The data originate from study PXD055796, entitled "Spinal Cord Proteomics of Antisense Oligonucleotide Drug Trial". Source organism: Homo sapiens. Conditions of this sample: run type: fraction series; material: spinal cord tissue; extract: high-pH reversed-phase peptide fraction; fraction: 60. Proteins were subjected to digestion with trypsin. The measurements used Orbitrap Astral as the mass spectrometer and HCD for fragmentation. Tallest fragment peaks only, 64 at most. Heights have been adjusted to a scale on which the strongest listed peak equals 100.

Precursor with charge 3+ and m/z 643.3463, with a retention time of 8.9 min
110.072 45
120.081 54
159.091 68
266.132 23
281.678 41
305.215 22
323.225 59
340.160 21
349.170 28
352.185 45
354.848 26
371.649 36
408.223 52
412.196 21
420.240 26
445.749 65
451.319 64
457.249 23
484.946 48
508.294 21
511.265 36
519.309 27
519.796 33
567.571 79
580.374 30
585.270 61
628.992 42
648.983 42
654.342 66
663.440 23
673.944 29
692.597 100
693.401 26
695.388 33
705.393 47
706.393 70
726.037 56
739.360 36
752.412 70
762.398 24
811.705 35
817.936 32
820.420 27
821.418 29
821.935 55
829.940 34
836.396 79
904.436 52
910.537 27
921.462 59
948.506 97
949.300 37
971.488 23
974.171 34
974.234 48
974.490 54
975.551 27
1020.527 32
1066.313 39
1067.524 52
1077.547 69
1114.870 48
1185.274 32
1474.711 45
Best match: [TMTpro]-DVWDTVGVGDEK[TMTpro] - confident, 99%
Molecular formula: C73[13C]14H136N16[15N]4O28; Error: -0.7 ppm; Intensity explained: 23%; Bond coverage: 10 of 11; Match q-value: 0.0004; Source protein: Isoform 3 of Kinesin-like protein KIF1B (KIF1B, O60333-3); Location: 791-802; Species: Homo sapiens; Stretches of unproven order: D10-E11
Peak labels: 159.09 = W immonium; 281.68 = y2-H2O++; 305.22 = intact tag; 420.24 = b1; 445.75 = y6-H2O++; 451.32 = y1; 519.31 = b2; 695.39 = y3; 705.39 = b3; 752.41 = y4; 820.42 = b4; 921.46 = b5; 1020.53 = b6; 1077.55 = b7